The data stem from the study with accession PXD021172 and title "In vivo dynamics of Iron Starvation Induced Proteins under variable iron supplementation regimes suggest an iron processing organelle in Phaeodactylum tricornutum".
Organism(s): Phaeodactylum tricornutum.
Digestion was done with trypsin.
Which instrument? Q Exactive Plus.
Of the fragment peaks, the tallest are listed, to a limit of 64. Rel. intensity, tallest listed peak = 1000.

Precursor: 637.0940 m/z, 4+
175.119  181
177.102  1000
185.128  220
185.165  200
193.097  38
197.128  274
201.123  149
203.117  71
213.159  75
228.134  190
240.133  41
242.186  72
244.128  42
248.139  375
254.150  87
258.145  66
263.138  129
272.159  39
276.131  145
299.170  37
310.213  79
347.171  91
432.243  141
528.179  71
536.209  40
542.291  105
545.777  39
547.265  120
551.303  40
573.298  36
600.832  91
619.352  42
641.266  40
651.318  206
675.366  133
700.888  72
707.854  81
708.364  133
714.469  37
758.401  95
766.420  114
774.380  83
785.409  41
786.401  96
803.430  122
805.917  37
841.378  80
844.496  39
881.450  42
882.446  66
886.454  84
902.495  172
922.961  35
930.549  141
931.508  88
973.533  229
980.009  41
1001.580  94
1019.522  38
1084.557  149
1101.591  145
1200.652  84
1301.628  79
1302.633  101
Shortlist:
1. [+57.0215]-FAALKLDDVDSIVQAVQKDGVEK: moderate, 70%
Precursor neutral mass: 2544.347 Da
Identified fragments: 177.10 is a1; 185.13 is int. AL; 185.17 is int. IV-CO; 201.12 is int. SI; 213.16 is int. IV; 228.13 is int. VQ; 242.19 is int. LK; 244.13 is int. KD; 248.14 is a2; 258.15 is y2-H2O; 276.13 is b2; 299.17 is int. VQA; 347.17 is b3; 432.24 is y4; 542.29 is y10-H2O 2+; 547.27 is y5; 551.30 is y10 2+; 573.30 is b10 2+; 600.83 is y11 2+; 675.37 is y6; 700.89 is y13 2+; 758.40 is y14 2+; 785.41 is y7-H2O; 786.40 is y7-NH3; 803.43 is y7; 902.50 is y8; 922.96 is y17 2+; 973.53 is y9; 1084.56 is y10-NH3; 1101.59 is y10; 1200.65 is y11